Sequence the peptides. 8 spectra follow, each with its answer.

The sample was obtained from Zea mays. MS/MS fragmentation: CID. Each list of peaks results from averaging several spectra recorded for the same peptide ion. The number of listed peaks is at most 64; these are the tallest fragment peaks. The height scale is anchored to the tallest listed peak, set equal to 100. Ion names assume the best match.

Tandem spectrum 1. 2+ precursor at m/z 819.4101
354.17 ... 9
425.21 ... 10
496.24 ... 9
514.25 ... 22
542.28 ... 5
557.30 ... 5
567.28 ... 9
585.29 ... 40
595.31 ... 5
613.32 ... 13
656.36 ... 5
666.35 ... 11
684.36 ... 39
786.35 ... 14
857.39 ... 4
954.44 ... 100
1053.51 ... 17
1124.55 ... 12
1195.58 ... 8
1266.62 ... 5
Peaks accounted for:
ion	m/z
y8	786.35
y9	857.39
y10	954.44
y11	1053.51
y12	1124.55
y13	1195.58
y14	1266.62
b7	514.25
b8	585.29
b9	684.36
b5-H2O	354.17
b6-H2O	425.21
b7-H2O	496.24
b8-H2O	567.28
b9-H2O	666.35
a8	557.30
a9	656.36
Interpretation: AASAAAAAVPAPGDDASPK
Posterior probability: 90%
Monoisotopic mass: 1636.8057 Da; Share of listed intensity explained: 93%

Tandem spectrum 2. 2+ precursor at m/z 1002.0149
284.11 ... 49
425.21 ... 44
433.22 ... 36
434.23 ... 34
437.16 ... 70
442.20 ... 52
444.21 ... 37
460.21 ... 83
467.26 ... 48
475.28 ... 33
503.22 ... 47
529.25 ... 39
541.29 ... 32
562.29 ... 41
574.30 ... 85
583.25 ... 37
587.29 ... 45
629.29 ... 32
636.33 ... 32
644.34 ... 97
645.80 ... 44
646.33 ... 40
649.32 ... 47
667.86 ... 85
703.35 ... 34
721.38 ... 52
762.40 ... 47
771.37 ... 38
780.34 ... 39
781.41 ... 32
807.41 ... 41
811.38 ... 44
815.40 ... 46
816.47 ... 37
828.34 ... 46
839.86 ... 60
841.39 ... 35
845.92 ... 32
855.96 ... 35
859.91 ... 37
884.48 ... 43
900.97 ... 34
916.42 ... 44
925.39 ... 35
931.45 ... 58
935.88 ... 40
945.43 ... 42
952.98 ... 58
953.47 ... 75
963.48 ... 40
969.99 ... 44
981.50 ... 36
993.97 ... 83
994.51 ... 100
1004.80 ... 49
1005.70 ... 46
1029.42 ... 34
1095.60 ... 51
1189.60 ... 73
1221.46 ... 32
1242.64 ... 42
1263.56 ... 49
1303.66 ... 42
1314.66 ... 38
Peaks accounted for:
ion	m/z
y4	434.23
y5	562.29
y6	649.32
y7	762.40
y17^2	845.92
b5	460.21
b7	644.34
b10	815.40
b5-H2O	442.20
b6-CH4SO	467.26
parent-CH4SO^2	969.99
Interpretation: AAGIM(ox)ALGGGPESLLSQTASR
Posterior probability: 90%
Monoisotopic mass: 2002.0153 Da; Share of listed intensity explained: 19%

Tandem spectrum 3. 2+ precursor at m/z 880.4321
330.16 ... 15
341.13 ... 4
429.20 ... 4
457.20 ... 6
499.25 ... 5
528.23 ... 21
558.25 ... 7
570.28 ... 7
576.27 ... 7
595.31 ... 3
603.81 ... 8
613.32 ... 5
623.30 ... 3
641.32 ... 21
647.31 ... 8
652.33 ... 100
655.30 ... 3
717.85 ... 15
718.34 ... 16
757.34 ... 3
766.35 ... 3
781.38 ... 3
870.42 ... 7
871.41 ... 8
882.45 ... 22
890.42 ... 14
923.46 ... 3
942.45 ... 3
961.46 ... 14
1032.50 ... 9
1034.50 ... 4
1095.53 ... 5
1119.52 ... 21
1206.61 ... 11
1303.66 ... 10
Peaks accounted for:
ion	m/z
y6	576.27
y7	647.31
y8	718.34
y10	890.42
y11	961.46
y12	1032.50
y13	1119.52
y15	1303.66
y15^2	652.33
b6	457.20
b7	528.23
b8	641.32
b11	870.42
y6-H2O	558.25
b8-H2O	623.30
b10-H2O	781.38
b12-H2O	923.46
b14-H2O	1095.53
a6	429.20
a8	613.32
parent-H2O^2	871.41
Interpretation: AAN(deam)GAAAISAAATAAGSADAR
Posterior probability: 90%
Monoisotopic mass: 1758.8497 Da; Share of listed intensity explained: 74%

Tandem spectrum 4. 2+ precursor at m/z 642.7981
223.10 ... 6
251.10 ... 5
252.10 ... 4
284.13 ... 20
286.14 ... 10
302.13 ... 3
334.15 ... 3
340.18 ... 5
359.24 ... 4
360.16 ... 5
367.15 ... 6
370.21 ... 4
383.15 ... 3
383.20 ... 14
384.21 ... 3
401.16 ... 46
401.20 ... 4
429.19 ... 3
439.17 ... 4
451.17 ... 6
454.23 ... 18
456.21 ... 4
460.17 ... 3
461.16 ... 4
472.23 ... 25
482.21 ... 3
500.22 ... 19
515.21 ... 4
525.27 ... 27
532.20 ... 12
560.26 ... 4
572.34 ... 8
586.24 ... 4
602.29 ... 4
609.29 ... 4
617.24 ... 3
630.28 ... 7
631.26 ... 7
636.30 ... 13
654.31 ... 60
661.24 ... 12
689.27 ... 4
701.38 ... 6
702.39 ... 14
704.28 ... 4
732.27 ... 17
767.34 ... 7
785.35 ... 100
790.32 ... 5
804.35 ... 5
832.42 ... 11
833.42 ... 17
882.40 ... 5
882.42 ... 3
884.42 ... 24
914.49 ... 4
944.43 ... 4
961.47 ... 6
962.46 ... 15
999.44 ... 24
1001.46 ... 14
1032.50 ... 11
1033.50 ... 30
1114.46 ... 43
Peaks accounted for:
ion	m/z
y3	284.13
y4	383.20
y5	454.23
y6	525.27
y7	654.31
y8	785.35
y9	884.42
y10	999.44
y11	1114.46
b3	286.14
b4	401.16
b5	500.22
b6	631.26
b10	1001.46
y7-H2O	636.30
y8-H2O	767.34
b4-H2O	383.15
b5-H2O	482.21
a5	472.23
int. VME	360.16
int. VDDV	429.19
int. DDVM	461.16
Interpretation: AVDDVMEAAVGAH
Posterior probability: 99%
Monoisotopic mass: 1283.5816 Da; Share of listed intensity explained: 63%

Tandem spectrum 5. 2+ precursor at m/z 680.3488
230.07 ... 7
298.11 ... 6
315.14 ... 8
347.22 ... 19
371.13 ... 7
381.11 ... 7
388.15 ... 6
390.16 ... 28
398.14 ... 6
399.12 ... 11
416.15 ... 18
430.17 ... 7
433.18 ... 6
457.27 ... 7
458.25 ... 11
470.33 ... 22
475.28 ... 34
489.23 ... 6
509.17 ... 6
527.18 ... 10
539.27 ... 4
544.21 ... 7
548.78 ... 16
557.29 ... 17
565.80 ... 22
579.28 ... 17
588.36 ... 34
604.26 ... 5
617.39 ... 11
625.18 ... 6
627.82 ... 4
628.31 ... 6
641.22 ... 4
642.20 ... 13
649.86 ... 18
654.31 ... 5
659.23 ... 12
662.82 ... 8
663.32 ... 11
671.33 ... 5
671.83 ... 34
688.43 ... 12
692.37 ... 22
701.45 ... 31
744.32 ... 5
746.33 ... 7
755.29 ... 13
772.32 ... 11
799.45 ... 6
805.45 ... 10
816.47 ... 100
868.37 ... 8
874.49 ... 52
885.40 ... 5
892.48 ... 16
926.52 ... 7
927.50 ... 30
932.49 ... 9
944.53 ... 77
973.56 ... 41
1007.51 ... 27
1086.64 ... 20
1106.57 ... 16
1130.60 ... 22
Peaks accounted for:
ion	m/z
y3	347.22
y4	475.28
y5	588.36
y6	701.45
y7	816.47
y8	944.53
y9	1130.60
y9^2	565.80
b2	230.07
b3	416.15
b4	544.21
b5	659.23
b6	772.32
b7	885.40
y4-H2O	457.27
y4-NH3	458.25
y7-NH3	799.45
y8-H2O	926.52
y8-NH3	927.50
y9-NH3^2	557.29
b3-NH3	399.12
b4-NH3	527.18
b5-H2O	641.22
b5-NH3	642.20
b6-NH3	755.29
b7-NH3	868.37
a3	388.15
a6	744.32
parent-H2O^2	671.33
parent-NH3^2	671.83
int. WQ	315.14
int. WQD	430.17
Interpretation: DNWQDLIQSIK
Posterior probability: 99%
Monoisotopic mass: 1358.6830 Da; Share of listed intensity explained: 58%

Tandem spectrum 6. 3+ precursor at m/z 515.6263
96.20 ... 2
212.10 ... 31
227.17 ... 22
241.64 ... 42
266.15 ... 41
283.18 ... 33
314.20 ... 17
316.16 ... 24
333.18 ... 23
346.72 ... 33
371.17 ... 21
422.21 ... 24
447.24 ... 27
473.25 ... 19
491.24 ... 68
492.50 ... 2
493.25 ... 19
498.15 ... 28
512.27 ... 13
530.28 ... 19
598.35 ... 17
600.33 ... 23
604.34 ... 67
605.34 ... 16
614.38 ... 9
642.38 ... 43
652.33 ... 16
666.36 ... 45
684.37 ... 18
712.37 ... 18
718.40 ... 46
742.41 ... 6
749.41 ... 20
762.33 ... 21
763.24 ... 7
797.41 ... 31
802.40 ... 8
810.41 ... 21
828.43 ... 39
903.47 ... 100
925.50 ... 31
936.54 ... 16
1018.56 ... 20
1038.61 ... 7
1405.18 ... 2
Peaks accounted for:
ion	m/z
y3	333.18
y5	491.24
y6	604.34
y9	903.47
b7	642.38
b9	828.43
y3-NH3	316.16
y5-H2O	473.25
y12-NH3^2	600.33
b3-H2O	212.10
b9-H2O	810.41
a7	614.38
int. SLL	314.20
y6 M+1	605.34
Interpretation: AGTVSLLADLLASSAR
Posterior probability: 90%
Monoisotopic mass: 1543.8570 Da; Share of listed intensity explained: 43%

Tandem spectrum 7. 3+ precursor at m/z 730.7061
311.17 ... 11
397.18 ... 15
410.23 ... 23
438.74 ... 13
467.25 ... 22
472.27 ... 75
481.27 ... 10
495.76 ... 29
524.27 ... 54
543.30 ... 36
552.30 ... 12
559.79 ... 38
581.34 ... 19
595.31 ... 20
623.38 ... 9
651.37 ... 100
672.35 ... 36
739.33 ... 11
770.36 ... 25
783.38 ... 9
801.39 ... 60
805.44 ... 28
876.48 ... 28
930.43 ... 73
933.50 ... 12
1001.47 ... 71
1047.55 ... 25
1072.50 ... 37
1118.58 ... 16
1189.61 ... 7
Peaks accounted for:
ion	m/z
y4	472.27
y5	543.30
y6	672.35
y7	801.39
y8	930.43
y9	1001.47
y10	1072.50
y17^2	770.36
b4	311.17
b5	410.23
b8	651.37
b10	805.44
b11	876.48
b12	933.50
b14	1047.55
b15	1118.58
b16	1189.61
y7-H2O	783.38
a8	623.38
int. PGAGGG	397.18
Interpretation: APAAVVAAPGAGGGAAAEEEAPVEK
Posterior probability: 98%
Monoisotopic mass: 2189.0964 Da; Share of listed intensity explained: 75%

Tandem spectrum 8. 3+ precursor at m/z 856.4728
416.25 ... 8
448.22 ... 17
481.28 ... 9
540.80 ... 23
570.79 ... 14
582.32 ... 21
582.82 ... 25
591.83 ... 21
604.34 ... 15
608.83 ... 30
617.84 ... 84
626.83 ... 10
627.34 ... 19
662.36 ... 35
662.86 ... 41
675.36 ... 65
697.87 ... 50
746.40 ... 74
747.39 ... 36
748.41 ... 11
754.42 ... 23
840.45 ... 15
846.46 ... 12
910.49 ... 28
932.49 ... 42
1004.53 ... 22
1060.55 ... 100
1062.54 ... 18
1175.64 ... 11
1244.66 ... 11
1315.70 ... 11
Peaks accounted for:
ion	m/z
y4	448.22
y7	675.36
y8	746.40
y10	932.49
y12	1060.55
y14	1244.66
y15	1315.70
y25^2	1062.54
b11	910.49
y8 M+1	747.39
y8 M+2	748.41
Interpretation: ALGTTGPAAVAGLTAAAIGASVAGGLTAEK
Posterior probability: 90%
Monoisotopic mass: 2566.3966 Da; Share of listed intensity explained: 46%